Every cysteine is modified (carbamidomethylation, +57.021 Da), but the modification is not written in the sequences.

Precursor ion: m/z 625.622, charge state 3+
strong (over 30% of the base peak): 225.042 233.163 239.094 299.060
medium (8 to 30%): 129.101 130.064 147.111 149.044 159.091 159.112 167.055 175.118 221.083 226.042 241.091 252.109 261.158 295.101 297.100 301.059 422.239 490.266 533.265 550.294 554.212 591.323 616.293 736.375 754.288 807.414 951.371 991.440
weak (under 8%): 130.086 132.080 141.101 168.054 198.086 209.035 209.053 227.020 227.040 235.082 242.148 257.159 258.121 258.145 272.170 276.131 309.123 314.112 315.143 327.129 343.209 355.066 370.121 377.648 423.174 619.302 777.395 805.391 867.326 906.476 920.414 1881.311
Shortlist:
* NHGNMAEAGSVAWQFQK	0.99
Calculated mass: 1873.8530 Da
Taxon: Nitrospira moscoviensis
Precursor neutral mass: 1873.844 Da
Order taken from the database: N1-H2, G3-N4, A6-E7, A8-S10, F15-Q16
Peak annotations: y1 +K 147.111, y3 +FQ 422.239, y4 +Q 550.294, y5 +W 736.375, y6 +A 807.414, y7 +V 906.476, b2 +NH 252.109, b4 +GN 423.174, b5 +M 554.212, b7 +AE 754.288, b7++ 377.648, y1-H2O 129.101, y1-NH3 130.086, y2-H2O 257.159, y2-NH3 258.145, y4-NH3 533.265, b2-NH3 235.082, b10-H2O 951.371, Imm-W 159.091

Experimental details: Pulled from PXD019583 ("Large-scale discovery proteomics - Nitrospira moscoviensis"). Sampled organism(s): Nitrospira moscoviensis. Conditions of this sample: run type: fraction series; strain: M-1; genome: NZ_CP011801.1; material: cells; medium: NOB mineral salts medium with nitrite; setting: membrane bioreactor, steady state; extract: soluble protein fraction, high pH reversed-phase fractionated; fraction: high pH fraction 5. Digested with trypsin. Acquisition instrument: Q Exactive.